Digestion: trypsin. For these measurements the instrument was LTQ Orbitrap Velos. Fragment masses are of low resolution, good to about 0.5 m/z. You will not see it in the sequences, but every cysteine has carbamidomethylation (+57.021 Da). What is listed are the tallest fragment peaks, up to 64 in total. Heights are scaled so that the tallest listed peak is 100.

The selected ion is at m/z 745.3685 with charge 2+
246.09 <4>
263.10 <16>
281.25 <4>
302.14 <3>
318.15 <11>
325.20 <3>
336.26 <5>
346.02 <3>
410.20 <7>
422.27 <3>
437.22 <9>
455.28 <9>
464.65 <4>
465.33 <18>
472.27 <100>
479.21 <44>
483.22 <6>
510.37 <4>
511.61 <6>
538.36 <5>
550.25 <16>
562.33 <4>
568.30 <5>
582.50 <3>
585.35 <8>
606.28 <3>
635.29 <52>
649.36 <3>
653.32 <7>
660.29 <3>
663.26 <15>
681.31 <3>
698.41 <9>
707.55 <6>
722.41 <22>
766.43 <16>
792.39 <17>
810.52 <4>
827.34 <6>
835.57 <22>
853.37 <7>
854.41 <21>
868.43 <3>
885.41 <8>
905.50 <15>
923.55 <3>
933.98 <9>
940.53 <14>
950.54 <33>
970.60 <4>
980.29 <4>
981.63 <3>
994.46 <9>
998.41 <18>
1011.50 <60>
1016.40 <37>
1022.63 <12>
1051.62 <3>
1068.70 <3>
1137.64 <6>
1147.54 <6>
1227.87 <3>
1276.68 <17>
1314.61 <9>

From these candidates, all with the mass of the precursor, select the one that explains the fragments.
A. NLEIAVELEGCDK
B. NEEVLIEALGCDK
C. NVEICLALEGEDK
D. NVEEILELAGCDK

D, NVEEILELAGCDK. Looking at matched b and y ions, we get 5 for A, 11 for B, 3 for C and 15 for D.

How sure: confident
Ion assignments:
y3	422.27
y4	479.21
y5	550.25
y6	663.26
y7	792.39
y8	905.50
y10	1147.54
y11	1276.68
b4	472.27
b5	585.35
b6	698.41
b7	827.34
b8	940.53
b9	1011.50
b10	1068.70
b3-H2O	325.20
b4-NH3	455.28
b5-NH3	568.30
b6-NH3	681.31
b7-NH3	810.52
b8-NH3	923.55
b9-NH3	994.46
b10-NH3	1051.62